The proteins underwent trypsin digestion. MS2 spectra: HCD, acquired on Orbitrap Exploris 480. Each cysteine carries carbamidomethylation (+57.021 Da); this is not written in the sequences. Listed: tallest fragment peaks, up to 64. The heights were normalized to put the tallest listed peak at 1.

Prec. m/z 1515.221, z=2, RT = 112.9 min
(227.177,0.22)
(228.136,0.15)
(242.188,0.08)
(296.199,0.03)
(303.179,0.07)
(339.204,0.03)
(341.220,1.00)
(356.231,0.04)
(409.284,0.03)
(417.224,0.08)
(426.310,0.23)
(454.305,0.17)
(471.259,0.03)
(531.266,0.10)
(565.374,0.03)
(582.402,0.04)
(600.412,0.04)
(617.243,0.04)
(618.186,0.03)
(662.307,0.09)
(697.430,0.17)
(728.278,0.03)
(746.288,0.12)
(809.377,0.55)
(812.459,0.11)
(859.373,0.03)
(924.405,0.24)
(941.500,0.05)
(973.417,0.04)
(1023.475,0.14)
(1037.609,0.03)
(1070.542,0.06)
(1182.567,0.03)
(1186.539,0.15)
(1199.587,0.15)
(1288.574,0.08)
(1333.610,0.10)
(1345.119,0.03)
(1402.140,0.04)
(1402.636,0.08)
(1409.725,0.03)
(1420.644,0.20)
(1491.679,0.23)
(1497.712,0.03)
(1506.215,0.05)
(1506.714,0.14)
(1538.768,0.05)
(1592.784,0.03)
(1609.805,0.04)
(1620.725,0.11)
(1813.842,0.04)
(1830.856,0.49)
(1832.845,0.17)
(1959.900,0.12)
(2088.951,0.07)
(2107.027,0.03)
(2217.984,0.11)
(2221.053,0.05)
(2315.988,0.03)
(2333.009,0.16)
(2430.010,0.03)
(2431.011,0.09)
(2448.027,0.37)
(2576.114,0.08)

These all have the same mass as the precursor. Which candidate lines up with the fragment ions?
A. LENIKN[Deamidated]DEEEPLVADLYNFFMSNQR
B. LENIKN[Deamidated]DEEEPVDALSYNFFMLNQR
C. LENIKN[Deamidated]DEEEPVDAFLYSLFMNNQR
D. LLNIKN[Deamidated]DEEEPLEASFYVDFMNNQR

D, that is, LLNIKN[Deamidated]DEEEPLEASFYVDFMNNQR. The b and y ion matches total 2 for A, 2 for B, 6 for C and 34 for D.

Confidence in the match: 99%
Annotation: 227.177 -> b(2) | 228.136 -> LN internal | 242.188 -> IK internal | 303.179 -> y(2) | 341.220 -> b(3) | 356.231 -> NIK internal | 417.224 -> y(3) | 426.310 -> a(4) | 454.305 -> b(4) | 471.259 -> NIKN[Deamidated] internal | 531.266 -> y(4) | 565.374 -> b(5)-NH3 | 582.402 -> b(5) | 662.307 -> y(5) | 697.430 -> b(6) | 809.377 -> y(6) | 812.459 -> b(7) | 924.405 -> y(7) | 941.500 -> b(8) | 1023.475 -> y(8) | 1070.542 -> b(9) | 1182.567 -> b(10)-NH3 | 1186.539 -> y(9) | 1199.587 -> b(10) | 1288.574 -> y(21)²⁺ | 1333.610 -> y(10) | 1345.119 -> y(22)²⁺ | 1402.140 -> y(23)²⁺ | 1402.636 -> y(11)-H2O | 1409.725 -> b(12) | 1420.644 -> y(11) | 1491.679 -> y(12) | 1506.215 -> parent-H2O²⁺ | 1506.714 -> parent-NH3²⁺ | 1538.768 -> b(13) | 1592.784 -> b(14)-NH3 | 1609.805 -> b(14) | 1620.725 -> y(13) | 1813.842 -> y(15)-NH3 | 1830.856 -> y(15) | 1959.900 -> y(16) | 2088.951 -> y(17) | 2217.984 -> y(18) | 2221.053 -> b(19) | 2315.988 -> y(19)-NH3 | 2333.009 -> y(19) | 2431.011 -> y(20)-NH3 | 2448.027 -> y(20)